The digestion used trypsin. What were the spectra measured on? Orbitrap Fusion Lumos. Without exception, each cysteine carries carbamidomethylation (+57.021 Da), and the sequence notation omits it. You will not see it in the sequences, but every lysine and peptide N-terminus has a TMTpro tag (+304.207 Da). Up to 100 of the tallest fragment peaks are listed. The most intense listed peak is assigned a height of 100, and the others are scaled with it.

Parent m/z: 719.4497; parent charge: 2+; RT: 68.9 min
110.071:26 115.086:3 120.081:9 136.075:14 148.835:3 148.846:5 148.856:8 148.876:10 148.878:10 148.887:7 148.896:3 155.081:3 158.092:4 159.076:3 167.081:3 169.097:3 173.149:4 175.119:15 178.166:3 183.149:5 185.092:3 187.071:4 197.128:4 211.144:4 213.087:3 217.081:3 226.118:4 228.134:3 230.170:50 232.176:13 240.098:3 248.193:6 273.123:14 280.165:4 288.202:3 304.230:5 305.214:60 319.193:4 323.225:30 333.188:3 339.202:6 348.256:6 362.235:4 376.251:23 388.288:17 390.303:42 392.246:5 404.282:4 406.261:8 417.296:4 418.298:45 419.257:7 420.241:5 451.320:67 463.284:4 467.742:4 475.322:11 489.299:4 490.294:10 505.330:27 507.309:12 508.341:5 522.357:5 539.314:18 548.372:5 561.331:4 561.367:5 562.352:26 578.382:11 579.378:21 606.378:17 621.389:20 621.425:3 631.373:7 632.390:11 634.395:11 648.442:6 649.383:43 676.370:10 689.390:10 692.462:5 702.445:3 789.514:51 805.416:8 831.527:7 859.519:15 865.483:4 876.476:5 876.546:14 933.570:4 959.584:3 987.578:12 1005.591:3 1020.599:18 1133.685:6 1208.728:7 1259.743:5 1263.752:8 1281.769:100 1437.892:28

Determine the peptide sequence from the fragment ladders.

With m/z 719.4497 and charge 2+, the precursor has a neutral mass of 1436.885 Da.

y series, read from the C-terminus, beginning at water plus a proton (19.018):
y1 451.320: +432.302 = K(+304.21)
y2 579.378: +128.058 = Q
y3 692.462: +113.084 = L/I
y4 789.514: +97.052 = P
y5 876.546: +87.032 = S
y6 933.570: +57.024 = G
y7 1020.599: +87.029 = S
Remainder from the last y ion to MH+: 417.29 = L/I with the terminal +304.21

b series, read from the N-terminus, starting from a proton (1.007):
b1 418.298: +417.291 = L/I with the terminal +304.21
b2 505.330: +87.032 = S
b3 562.352: +57.022 = G
b4 649.383: +87.031 = S
b6 859.519: +210.136 = perhaps L/I + P (order unknown)
b7 987.578: +128.059 = Q
Difference between MH+ less water and the last b ion: 432.30 = K(+304.21)

With a calculated mass of 1436.885 Da, ISGSPLQK is the matched peptide. Telling L from I takes more than these masses.

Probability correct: 99%
Peak annotations: 305.214 is whole tag, 339.202 is internal PLQ, 390.303 is a1, 418.298 is b1, 451.320 is y1, 505.330 is b2, 561.367 is y2-H2O, 562.352 is b3, 579.378 is y2, 621.389 is a4, 631.373 is b4-H2O, 649.383 is b4, 692.462 is y3, 789.514 is y4, 831.527 is a6, 859.519 is b6, 876.546 is y5, 933.570 is y6, 959.584 is a7, 987.578 is b7, 1020.599 is y7, 1437.892 is precursor